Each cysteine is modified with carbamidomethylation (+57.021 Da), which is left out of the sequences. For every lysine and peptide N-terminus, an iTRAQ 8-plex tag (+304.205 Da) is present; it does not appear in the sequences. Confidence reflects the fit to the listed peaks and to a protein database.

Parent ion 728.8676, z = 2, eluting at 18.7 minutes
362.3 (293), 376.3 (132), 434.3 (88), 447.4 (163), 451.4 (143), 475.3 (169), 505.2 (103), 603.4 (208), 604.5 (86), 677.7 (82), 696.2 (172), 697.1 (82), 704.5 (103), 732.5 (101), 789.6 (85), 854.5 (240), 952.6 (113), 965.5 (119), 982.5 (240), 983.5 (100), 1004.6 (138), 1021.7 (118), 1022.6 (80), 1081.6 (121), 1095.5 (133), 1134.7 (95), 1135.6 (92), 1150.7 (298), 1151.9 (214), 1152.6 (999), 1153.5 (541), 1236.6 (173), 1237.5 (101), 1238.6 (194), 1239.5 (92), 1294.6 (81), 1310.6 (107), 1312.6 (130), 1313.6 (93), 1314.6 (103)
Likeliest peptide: GLQEGYENSR
Match probability: 0.99
Molecular formula: C54[13C]7H97N18[15N]O22; Precursor mass error: -3.7 ppm; Share of listed intensity explained: 37%; From protein: (E3-independent) E2 ubiquitin-conjugating enzyme (Ube2o, A0A8I6A0W6); Location: 1089-1098; Observed mass: 1455.721 Da; Residues whose order the peaks leave open: N8-R10
Fragment annotation:
- 376.3: y3
- 505.2: y4
- 854.5: y7
- 982.5: y8
- 1095.5: y9
- 362.3: b1
- 475.3: b2
- 603.4: b3
- 732.5: b4
- 789.6: b5
- 952.6: b6
- 1081.6: b7
- 965.5: y8-NH3
- 447.4: a2
- 704.5: a4
- 604.5: b3 iso1
- 983.5: y8 iso1

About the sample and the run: Taxon: Rattus rattus. Digestion protease: trypsin. Acquired on LTQ Orbitrap Velos with CID. The fragment scans are low resolution (about ±0.5 m/z).